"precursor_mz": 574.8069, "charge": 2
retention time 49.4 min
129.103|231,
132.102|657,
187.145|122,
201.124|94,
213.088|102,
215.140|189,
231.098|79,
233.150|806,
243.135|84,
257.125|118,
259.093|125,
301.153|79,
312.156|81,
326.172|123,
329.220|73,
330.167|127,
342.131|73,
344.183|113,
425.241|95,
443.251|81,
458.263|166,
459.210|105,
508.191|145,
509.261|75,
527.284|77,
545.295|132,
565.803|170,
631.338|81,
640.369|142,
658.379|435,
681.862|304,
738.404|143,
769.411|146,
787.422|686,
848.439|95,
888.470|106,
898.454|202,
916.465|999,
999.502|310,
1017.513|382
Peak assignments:
b8	916.465
y2	233.150
b7	787.422
y1	132.102
b6	658.379
b9	1017.513
b9-18	999.502
b8-18	898.454
y2-18	215.140
precursor-18^2	565.803
b4	458.263
b7-18	769.411
b6-18	640.369
b5	545.295
TVE internal	330.167
EE internal	259.093
y3-18	344.183
a8	888.470
ESLE internal	459.210
ET-18 internal	213.088
TV internal	201.124
LE internal	243.135
TVE-18 internal	312.156
ET internal	231.098
b5-18	527.284
b9^2	509.261
b3	329.220
Suggested sequence: KTVESLEETL (0.99)
Modifications: none
Calculated monoisotopic mass: 1147.5972 Da
Bond coverage: 7 of 9
Order not fixed by the main ion series: K1-V3

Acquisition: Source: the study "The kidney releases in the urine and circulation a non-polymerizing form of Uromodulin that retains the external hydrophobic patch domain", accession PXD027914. In terms of species, the sample is from Homo sapiens. Sample conditions: method: Orbitrap Fusion Lumos, chymotrypsin digest, EThcD. Proteins were cut into peptides with chymotrypsin. For these spectra the fragmentation method was HCD.